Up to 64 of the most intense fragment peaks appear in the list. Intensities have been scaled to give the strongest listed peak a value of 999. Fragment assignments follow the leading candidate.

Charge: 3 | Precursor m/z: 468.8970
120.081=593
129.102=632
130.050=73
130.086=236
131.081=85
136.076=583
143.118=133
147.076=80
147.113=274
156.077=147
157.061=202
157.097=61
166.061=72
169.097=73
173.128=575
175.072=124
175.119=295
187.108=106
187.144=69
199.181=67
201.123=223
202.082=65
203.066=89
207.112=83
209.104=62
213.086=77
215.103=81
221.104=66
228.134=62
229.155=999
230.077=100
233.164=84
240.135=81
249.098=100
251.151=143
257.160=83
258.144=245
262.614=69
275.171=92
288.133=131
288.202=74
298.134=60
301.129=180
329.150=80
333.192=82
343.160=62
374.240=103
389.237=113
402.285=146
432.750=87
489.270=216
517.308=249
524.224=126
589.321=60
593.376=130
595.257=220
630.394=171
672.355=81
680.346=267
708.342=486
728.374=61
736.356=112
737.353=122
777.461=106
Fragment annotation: y1 147.11, y2 275.17, y3 374.24, y4 489.27, b2 203.07, y1-H2O 129.10, y1-NH3 130.09, y2-H2O 257.16, y2-NH3 258.14, a2 175.07, immonium Y 136.08
Best candidate: SDYHTVNVDVQK
Reliability: fairly high, 90%
Elemental formula: C60H93N17O22; Cleavages seen: 5 of 11; Protein: Amino acid transporter heavy chain SLC3A1 (Slc3a1, Q91WV7); Species: Mus musculus; Order not shown by the fragments: S1-D2, Y3-V8

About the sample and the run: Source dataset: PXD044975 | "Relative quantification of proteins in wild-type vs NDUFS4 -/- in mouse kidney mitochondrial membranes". Sample origin: Mus musculus. Conditions of this sample: material: kidney mitochondrial membranes; genotype: Ndufs4 knockout (-/-); health: Leigh syndrome model; time: age 4-5 weeks. Protease: trypsin. Setup: Q Exactive HF, HCD.